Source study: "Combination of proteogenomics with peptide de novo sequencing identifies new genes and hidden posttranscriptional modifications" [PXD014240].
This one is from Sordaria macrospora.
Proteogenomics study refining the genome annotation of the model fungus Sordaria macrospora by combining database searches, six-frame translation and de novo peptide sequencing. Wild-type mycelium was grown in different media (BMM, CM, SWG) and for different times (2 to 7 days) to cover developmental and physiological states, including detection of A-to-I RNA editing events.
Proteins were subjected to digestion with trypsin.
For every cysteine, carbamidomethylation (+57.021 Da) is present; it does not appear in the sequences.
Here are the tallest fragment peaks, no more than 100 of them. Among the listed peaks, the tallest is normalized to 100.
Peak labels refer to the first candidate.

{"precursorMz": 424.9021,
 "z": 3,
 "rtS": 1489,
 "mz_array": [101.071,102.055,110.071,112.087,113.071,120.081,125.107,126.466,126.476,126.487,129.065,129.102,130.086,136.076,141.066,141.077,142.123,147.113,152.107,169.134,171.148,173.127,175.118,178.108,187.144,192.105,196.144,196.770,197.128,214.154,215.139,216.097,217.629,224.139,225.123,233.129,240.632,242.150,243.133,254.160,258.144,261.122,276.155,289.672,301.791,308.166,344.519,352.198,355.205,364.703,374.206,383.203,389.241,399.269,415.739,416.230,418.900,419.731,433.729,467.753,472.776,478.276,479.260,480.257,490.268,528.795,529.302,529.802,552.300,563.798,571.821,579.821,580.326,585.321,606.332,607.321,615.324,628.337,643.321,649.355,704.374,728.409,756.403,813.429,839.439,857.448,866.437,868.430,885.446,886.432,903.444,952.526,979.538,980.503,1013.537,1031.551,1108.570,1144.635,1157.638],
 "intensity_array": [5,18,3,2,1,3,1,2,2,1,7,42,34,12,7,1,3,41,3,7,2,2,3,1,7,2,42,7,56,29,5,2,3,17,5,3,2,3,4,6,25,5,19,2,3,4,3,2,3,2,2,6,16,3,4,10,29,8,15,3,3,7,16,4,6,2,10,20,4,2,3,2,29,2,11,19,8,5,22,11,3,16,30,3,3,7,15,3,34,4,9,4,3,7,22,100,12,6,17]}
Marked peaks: y1 +K 147.113, y2 +E 276.155, y3 +L 389.241, y4 +Y 552.300, y5 +P 649.355, y7++ +RE 467.753, y8 +P 1031.551, y8+++ 344.519, y9 +L 1144.635, b2 +QL 242.150, b9++ 563.798, y1-H2O 129.102, y1-NH3 130.086, y2-H2O 258.144, y8-H2O 1013.537, b2-H2O 224.139, b2-NH3 225.123, b4-NH3 478.276, b5-H2O 606.332, b5-NH3 607.321, b6-NH3 704.374, b6-H2O++ 352.198, b7-H2O++ 433.729, b8-H2O 979.538, b8-H2O++ 490.268, b9-H2O 1108.570, a1 101.071, a2 214.154, p-H2O+++ 418.900, LE-CO internal 215.139, PY-CO internal 233.129, LE internal 243.133, PR internal 254.160, PY internal 261.122, PYL internal 374.206, PRE internal 383.203, PREP internal 480.257, PREPY internal 643.321, PREPYL internal 756.403, imm E 102.055, imm R-NH3 112.087, imm Y 136.076
Match: QLPREPYLEK, 99%
Chemical formula: C58H93N15O17
Theoretical neutral mass: 1271.6874 Da